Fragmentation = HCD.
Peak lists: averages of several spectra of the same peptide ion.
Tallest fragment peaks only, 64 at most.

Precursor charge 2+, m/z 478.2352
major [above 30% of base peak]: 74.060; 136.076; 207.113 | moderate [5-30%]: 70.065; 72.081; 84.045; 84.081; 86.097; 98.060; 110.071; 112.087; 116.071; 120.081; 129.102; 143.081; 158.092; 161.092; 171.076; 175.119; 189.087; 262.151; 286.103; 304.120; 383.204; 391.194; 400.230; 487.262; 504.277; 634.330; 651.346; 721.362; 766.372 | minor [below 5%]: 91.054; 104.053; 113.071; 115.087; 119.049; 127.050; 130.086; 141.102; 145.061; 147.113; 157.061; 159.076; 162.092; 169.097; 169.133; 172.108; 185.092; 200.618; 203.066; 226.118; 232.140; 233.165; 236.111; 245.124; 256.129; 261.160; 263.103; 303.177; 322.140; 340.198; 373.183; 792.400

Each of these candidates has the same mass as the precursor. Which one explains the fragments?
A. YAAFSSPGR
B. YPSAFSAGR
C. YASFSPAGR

C (YASFSPAGR). b and y ions that find a matching peak: 4 for A, 4 for B and 10 for C.

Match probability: 99%
Fragment assignments:
| m/z | ion |
|---|---|
| 70.065 | imm(P) |
| 112.087 | imm(R-NH3) |
| 120.081 | imm(F) |
| 136.076 | imm(Y) |
| 141.102 | int. PA-CO |
| 158.092 | y1-NH3 |
| 159.076 | int. AS |
| 169.097 | int. PA |
| 175.119 | y1 |
| 185.092 | int. SP |
| 200.618 | y4^2 |
| 207.113 | a2 |
| 226.118 | int. PAG |
| 232.140 | y2 |
| 256.129 | int. SPA |
| 303.177 | y3 |
| 322.140 | b3 |
| 383.204 | y4-NH3 |
| 400.230 | y4 |
| 487.262 | y5 |
| 634.330 | y6 |
| 721.362 | y7 |
| 792.400 | y8 |